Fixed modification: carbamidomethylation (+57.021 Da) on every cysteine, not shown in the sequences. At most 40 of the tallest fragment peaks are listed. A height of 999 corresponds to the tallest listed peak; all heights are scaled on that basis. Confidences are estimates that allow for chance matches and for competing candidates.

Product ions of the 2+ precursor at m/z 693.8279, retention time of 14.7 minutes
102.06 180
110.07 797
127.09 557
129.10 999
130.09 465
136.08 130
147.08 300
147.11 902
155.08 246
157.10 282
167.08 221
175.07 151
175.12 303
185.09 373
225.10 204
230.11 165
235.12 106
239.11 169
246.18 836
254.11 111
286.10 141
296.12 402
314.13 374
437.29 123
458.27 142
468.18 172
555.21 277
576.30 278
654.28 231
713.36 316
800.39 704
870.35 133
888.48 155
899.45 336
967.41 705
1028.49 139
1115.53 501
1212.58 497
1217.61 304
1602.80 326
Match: SSPSEVSHNTDVK 99%
Monoisotopic mass: 1385.6423 Da
Precursor mass error: -0.7 ppm
Explained intensity: 68%
Species: Schistosoma mansoni
Fragment assignments:
mz,ion
129.10,y1-18
147.11,y1
246.18,y2
110.07,imm(H)
800.39,y7
1115.53,y10
1212.58,y11
130.09,y1-17
296.12,PSE-18 internal
314.13,PSE internal
185.09,SP internal
899.45,y8
713.36,y6
147.08,a2
157.10,SP-28 internal
576.30,y5
167.08,SP-18 internal
225.10,SH internal
102.06,imm(E)
175.07,b2
1028.49,y9
254.11,b3-18

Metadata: organism=Schistosoma mansoni. Enzyme: trypsin.